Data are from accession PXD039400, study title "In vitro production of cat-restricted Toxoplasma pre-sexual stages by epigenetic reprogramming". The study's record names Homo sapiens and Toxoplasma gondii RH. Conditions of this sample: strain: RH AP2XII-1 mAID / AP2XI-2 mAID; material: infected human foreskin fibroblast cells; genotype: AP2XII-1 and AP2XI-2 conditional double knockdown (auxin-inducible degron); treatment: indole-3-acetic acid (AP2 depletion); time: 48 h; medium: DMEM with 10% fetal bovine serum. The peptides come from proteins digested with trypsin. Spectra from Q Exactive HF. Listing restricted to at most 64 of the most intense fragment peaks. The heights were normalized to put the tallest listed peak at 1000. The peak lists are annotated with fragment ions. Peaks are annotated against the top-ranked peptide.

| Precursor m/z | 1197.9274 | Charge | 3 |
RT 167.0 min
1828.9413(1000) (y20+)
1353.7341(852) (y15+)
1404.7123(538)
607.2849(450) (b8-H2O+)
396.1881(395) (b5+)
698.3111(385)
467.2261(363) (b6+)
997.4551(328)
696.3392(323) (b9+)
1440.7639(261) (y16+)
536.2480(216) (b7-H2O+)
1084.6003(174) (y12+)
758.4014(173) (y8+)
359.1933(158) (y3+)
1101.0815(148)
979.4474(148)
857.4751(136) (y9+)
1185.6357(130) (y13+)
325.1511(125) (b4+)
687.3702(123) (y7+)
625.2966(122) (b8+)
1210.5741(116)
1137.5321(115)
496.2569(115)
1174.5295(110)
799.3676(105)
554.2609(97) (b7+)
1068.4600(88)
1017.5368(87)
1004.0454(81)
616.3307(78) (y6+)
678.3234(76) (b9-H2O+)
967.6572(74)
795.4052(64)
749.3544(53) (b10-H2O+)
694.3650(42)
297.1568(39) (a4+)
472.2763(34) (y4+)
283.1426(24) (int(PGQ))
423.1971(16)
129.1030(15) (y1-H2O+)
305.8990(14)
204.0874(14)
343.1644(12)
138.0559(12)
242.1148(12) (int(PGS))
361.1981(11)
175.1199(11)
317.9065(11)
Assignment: AN(-nh3)GVAASAAAPTTPGQNVSDPGSFSPATGGLVAAGSLPDK
Estimated probability: 35%
Other contenders: none
Observed mass: 3590.760 Da